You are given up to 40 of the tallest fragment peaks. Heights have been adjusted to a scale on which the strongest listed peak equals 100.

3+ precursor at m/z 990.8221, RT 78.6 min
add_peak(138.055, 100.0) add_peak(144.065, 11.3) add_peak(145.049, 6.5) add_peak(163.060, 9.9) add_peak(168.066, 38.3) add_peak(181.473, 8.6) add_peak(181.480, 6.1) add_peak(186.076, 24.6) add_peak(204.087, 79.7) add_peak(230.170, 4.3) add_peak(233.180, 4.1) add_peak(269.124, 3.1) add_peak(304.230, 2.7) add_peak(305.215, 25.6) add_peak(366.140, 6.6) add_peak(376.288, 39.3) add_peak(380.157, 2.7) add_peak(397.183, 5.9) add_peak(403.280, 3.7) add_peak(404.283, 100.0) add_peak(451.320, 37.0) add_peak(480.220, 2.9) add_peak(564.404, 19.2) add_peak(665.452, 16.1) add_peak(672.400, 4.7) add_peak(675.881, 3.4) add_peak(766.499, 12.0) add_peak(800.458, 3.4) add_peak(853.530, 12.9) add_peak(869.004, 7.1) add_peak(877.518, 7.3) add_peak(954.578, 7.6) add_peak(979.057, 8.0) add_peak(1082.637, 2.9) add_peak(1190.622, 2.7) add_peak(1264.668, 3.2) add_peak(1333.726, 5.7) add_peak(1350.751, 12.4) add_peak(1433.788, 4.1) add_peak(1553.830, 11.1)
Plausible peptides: {"[TMTpro]-VPGN[Glycan:HexNAc2Hex5]QTSTTLK[TMTpro]": "good"}
Precursor mass error: -0.5 ppm
Intensity explained: 88%
Cleavages seen: 8 of 10
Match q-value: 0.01
Neutral mass: 2969.444 Da
Order not shown by the fragments: P2-N4
Matched peaks:
* 451.320 = y1
* 564.404 = y2
* 665.452 = y3
* 766.499 = y4
* 853.530 = y5
* 954.578 = y6
* 1082.637 = y7
* 1350.751 = y10
* 675.881 = y10++
* 404.283 = b1
* 672.400 = b4
* 800.458 = b5
* 1190.622 = b9
* 1333.726 = y10-NH3
* 376.288 = a1
* 138.055 = ox HexNAc fragment
* 144.065 = ox HexNAc fragment
* 168.066 = ox HexNAc-2H2O
* 186.076 = ox HexNAc-H2O
* 204.087 = ox HexNAc
* 366.140 = ox HexHexNAc
* 877.518 = Y0++
* 979.057 = Y1++
* 269.124 = int(PGN)
* 397.183 = int(PGNQ)
* 305.215 = tag ion

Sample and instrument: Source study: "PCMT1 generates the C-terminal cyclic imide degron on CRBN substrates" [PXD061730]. The study's record names Homo sapiens and Mus musculus. Sample conditions: run type: fraction series; material: hippocampus; tmt channels: wild type and Crbn knockout mice (4 each); fraction: 10. Proteins were digested with trypsin. Recorded with HCD fragmentation (instrument: Orbitrap Eclipse).